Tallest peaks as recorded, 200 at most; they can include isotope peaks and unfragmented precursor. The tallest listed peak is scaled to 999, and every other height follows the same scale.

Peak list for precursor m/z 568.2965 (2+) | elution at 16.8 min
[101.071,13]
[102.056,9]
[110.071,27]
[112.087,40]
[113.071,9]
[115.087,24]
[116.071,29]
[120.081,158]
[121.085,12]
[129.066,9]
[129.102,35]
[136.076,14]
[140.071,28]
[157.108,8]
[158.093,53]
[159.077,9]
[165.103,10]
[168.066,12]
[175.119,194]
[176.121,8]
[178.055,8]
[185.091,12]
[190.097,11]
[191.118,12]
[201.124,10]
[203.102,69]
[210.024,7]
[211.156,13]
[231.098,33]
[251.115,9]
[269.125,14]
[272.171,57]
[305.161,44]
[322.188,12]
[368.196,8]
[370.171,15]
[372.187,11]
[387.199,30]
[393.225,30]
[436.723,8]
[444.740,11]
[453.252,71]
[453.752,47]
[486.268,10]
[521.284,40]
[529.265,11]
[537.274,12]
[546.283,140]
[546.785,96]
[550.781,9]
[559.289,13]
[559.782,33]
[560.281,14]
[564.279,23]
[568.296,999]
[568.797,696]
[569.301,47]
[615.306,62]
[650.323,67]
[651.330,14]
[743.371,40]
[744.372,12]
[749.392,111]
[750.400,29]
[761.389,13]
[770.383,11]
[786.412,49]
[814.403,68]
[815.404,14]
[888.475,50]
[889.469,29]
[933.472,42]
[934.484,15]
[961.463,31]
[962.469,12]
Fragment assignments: y1 at 175.119 | y2 at 322.188 | y3 at 393.225 | y4 at 521.284 | y5 at 650.323 | y6 at 749.392 | y7(2+) at 453.252 | b2 at 231.098 | b3 at 387.199 | b4 at 486.268 | b5 at 615.306 | b6 at 743.371 | b6(2+) at 372.187 | b7 at 814.403 | b8 at 961.463 | y1-H2O at 157.108 | y1-NH3 at 158.093 | y2-NH3 at 305.161 | y7-NH3 at 888.475 | y7-NH3(2+) at 444.740 | b3-NH3 at 370.171 | a2 at 203.102 | a7 at 786.412 | p-H2O(2+) at 559.289 | p-NH3(2+) at 559.782 | p(2+) at 568.296 | Q immonium at 101.071 | E immonium at 102.056 | R-NH3 immonium at 112.087 | F immonium at 120.081 | F immonium 13C at 121.085 | y1 13C at 176.121 | y7(2+) 13C at 453.752 | p-NH3(2+) 13C at 560.281 | p(2+) 13C at 568.797 | p(2+) 13C2 at 569.301 | y5 13C at 651.330 | b6 13C at 744.372 | y6 13C at 750.400 | b7 13C at 815.404 | b8 13C at 962.469
Top hit: TERVEQAFR
Conf.: almost certain, 99%
Calculated monoisotopic mass: 1134.5782 Da | Precursor mass error: +0.2 ppm | Bond coverage: 7 of 8 | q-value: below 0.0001 | Source protein: Protein-L-isoaspartate O-methyltransferase domain-containing protein 1 (PCMTD1, Q96MG8) | Location: 26-34 | Measured neutral mass: 1134.578 Da | Order taken from the database: T1-E2

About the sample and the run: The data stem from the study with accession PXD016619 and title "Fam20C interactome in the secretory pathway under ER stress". The sample under study is from Homo sapiens. The sample: strain: HepG2; material: cells; genotype: FLAG-tagged Fam20C overexpression; extract: anti-FLAG immunoprecipitation, in-gel digest. Protease for the digest: trypsin. Which instrument and fragmentation? Q Exactive and HCD.